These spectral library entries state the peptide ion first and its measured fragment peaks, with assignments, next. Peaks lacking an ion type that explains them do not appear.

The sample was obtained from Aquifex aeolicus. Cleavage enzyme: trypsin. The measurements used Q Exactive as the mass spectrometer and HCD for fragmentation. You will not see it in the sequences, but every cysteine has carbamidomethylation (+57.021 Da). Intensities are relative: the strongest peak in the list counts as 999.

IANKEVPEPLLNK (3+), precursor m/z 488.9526
• (157.134) 443 "a2"
• (185.129) 149 "b2"
• (244.129) 113 "y2-NH3"
• (244.166) 365 "y4(2+)"
• (261.157) 191 "y2"
• (292.693) 334 "y5(2+)"
• (299.172) 100 "b3"
• (372.191) 117 "int NKE"
• (374.242) 254 "y3"
• (405.744) 222 "y7(2+)"
• (441.247) 383 "b8(2+)"
• (556.314) 177 "b5"
• (584.378) 999 "y5"
• (655.377) 398 "b6"
• (810.475) 295 "y7"
• (881.487) 398 "b8"
P(correct): 99%

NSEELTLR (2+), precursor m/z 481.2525
• (175.119) 474 "y1"
• (288.203) 245 "y2"
• (389.248) 395 "y3"
• (502.330) 445 "y4"
• (631.377) 999 "y5"
• (760.421) 826 "y6"
P(correct): 99%

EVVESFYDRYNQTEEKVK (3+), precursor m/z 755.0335
• (171.149) 50 "int VV-CO"
• (199.143) 24 "int VV"
• (201.123) 999 "a2"
• (211.108) 172 "b2-H2O"
• (229.118) 757 "b2"
• (240.134) 97 "int EK-H2O"
• (246.181) 90 "y2"
• (258.143) 22 "int EK"
• (298.139) 25 "int VES-H2O"
• (310.176) 216 "b3-H2O"
• (316.150) 58 "int VES"
• (328.187) 80 "b3"
• (374.276) 64 "y3"
• (439.218) 38 "b4-H2O"
• (503.318) 85 "y4"
• (526.250) 39 "b5-H2O"
• (632.361) 46 "y5"
• (647.844) 83 "y10(2+)"
• (648.340) 96 "y10(2+) iso1"
• (678.996) 36 "y16(3+)"
• (705.350) 80 "y11(2+)"
• (733.409) 81 "y6"
• (778.374) 39 "y12-NH3(2+)"
• (786.885) 278 "y12(2+)"
• (860.420) 274 "y13(2+)"
• (894.931) 46 "y14-H2O(2+)"
• (895.419) 270 "y14-NH3(2+)"
• (903.936) 924 "y14(2+)"
• (959.446) 199 "y15-H2O(2+)"
• (968.456) 680 "y15(2+)"
• (975.504) 31 "y8"
• (1017.990) 754 "y16(2+)"
P(correct): 99%